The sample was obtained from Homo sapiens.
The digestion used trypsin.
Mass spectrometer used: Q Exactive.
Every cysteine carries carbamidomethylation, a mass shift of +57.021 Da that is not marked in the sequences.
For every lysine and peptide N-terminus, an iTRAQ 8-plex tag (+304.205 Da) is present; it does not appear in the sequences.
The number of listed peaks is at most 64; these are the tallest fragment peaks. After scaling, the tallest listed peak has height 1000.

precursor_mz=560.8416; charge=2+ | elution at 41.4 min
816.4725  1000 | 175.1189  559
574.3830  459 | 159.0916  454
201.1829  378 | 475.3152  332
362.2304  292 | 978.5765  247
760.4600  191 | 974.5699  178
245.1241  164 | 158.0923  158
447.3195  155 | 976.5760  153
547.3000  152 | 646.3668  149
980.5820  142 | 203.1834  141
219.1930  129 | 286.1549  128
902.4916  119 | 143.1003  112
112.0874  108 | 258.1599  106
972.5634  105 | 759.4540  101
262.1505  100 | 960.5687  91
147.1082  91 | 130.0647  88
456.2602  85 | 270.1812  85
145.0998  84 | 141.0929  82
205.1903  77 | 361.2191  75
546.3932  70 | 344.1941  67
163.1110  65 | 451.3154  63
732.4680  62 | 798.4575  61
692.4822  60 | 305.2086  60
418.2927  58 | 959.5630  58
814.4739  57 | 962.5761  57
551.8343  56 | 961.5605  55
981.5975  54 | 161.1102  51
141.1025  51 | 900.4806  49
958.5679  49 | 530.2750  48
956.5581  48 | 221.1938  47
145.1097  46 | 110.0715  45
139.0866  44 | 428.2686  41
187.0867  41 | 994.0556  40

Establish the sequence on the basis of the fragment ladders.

Neutral precursor mass: 1119.669 Da, from m/z 560.8416 at charge 2+.

y ions in order from the C-terminus, measured from water plus a proton (19.018):
y1 175.1189: +156.1011 = R
y2 262.1505: +87.0316 = S
y3 361.2191: +99.0686 = V
y4 547.3000: +186.0809 = W
y5 646.3668: +99.0668 = V
y6 759.4540: +113.0872 = L/I
Between the last y ion and the whole peptide (MH+): 361.22 = G with the terminal +304.21

Reading from the N-terminal end, the b series starts at a proton (1.007):
b1 362.2304: +361.2231 = G with the terminal +304.21
b2 475.3152: +113.0848 = L/I
b3 574.3830: +99.0678 = V
b4 760.4600: +186.0770 = W
From the last b ion up to MH+ less water: 342.21 = a gap (residues unknown)

Matched to GLVWVSR, 1119.671 Da calc. The ladders do not distinguish L from I.

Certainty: secure, 99%
Fragment assignments: 112.09 Imm-R-NH3; 158.09 y1-NH3; 159.09 Imm-W; 175.12 y1; 245.12 y2-NH3; 258.16 internal VW-CO; 262.15 y2; 286.15 internal VW; 344.19 y3-NH3; 361.22 y3; 362.23 b1; 447.32 a2; 475.32 b2; 530.28 y4-NH3; 546.39 a3; 547.30 y4; 551.83 parent-H2O^2; 574.38 b3; 646.37 y5; 732.47 a4; 759.45 y6; 760.46 b4